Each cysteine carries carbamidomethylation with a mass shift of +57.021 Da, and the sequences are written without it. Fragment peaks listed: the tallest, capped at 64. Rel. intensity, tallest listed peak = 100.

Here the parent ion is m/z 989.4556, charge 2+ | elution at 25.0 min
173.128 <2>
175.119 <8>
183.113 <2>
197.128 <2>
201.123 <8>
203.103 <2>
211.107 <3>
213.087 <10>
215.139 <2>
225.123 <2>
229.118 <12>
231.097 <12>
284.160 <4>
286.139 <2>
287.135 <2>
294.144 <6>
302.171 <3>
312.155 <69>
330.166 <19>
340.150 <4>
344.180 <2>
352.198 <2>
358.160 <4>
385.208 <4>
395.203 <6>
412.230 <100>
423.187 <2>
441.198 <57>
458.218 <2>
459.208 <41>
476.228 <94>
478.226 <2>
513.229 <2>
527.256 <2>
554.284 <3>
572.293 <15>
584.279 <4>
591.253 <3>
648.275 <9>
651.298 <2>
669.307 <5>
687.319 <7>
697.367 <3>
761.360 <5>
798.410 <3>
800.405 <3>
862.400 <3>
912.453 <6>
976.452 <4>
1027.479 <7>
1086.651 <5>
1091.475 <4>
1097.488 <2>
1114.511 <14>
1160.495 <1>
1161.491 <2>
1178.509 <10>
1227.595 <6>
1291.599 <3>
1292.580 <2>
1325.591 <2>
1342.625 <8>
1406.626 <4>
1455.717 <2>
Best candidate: (+27.99)-SLTELDLSDNTLGDPGM(+15.99)R (prob. 80%); alternatively (+27.99)-SLTELDLSDNTLGDP(+15.99)GMR (prob. 5%)
These differ only in where the modification sits.
Protein match: NACHT, LRR and PYD domains-containing protein 3 (Nlrp3, Q8R4B8) | Residues: 739-756 | Protein's organism: Mus musculus
Assignments (first sequence): 175.12 y1, 476.23 y4, 591.25 y5, 648.28 y6, 761.36 y7, 862.40 y8, 976.45 y9, 1091.48 y10, 1178.51 y11, 1291.60 y12, 1406.63 y13, 229.12 b2, 330.17 b3, 459.21 b4, 572.29 b5, 687.32 b6, 800.41 b7, 412.23 y4-CH4SO, 458.22 y4-H2O, 527.26 y5-CH4SO, 584.28 y6-CH4SO, 798.41 y8-CH4SO, 912.45 y9-CH4SO, 1027.48 y10-CH4SO, 1114.51 y11-CH4SO, 1160.50 y11-H2O, 1161.49 y11-NH3, 1227.60 y12-CH4SO, 1342.63 y13-CH4SO, 211.11 b2-H2O, 312.16 b3-H2O, 441.20 b4-H2O, 554.28 b5-H2O, 669.31 b6-H2O, 201.12 a2, 302.17 a3, 197.13 int LT-H2O, 203.10 int TE-CO, 213.09 int DP, 215.14 int LT, 231.10 int TE, 286.14 int LGD, 340.15 int ELD-H2O, 344.18 int LTE, 358.16 int ELD

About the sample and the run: The sample comes from Mus musculus. Protease used: trypsin. The mass spectrometer used was Q Exactive HF, with HCD as the fragmentation method.